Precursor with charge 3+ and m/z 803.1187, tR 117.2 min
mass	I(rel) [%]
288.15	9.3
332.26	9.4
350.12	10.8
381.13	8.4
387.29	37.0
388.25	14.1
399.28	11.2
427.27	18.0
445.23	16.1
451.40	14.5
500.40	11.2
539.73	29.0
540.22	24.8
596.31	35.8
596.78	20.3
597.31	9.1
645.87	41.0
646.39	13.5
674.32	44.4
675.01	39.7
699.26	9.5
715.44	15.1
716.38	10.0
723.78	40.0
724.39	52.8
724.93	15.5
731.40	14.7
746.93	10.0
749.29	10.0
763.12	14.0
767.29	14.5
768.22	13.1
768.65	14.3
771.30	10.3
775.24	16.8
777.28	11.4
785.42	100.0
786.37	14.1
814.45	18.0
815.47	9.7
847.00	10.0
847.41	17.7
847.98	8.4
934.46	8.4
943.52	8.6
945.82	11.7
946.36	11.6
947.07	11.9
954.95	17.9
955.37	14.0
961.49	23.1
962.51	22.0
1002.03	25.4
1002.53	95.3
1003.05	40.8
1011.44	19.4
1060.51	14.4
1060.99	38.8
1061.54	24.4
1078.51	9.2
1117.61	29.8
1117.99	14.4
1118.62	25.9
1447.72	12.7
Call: [TMTpro]-TDEAVEELVGVFVNTLVLR
ID confidence: firm, 99%
PTMs: a TMTpro tag on the N-terminus; Formula: C102[13C]7H180N24[15N]2O34; Error: +0.5 ppm; Intensity explained: 39%; Cleavages seen: 10 of 18; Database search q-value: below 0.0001; Protein: Siderophore biosynthesis non-ribosomal peptide synthetase modules, Bacillibactin synthetase component F (KY5_0658c, A0A291Q2G9); Position in protein: 1335-1353; Organism: Streptomyces formicae; Residues the ladder does not order: T1-E7, N14-T15, L18-R19
Fragment matches:
785.42	y14-H2O^2
674.32	b10^2
645.87	b9^2
723.78	b11^2
1060.99	b17^2
387.29	y3
596.31	b8^2
1117.61	y10
1002.03	y18^2 or b16-H2O^2
961.49	y8
814.45	y7
954.95	b15^2
847.41	b13^2
715.44	y6
500.40	y4
815.47	y7 M+1
288.15	y2
1078.51	b7
943.52	y8-H2O

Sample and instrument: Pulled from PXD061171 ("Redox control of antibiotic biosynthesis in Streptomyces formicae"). Species sampled: Streptomyces formicae. Peptides were produced with trypsin as the protease. Which instrument and fragmentation? Orbitrap Eclipse and CID. Low-resolution MS/MS; allow 0.5 m/z on fragment masses.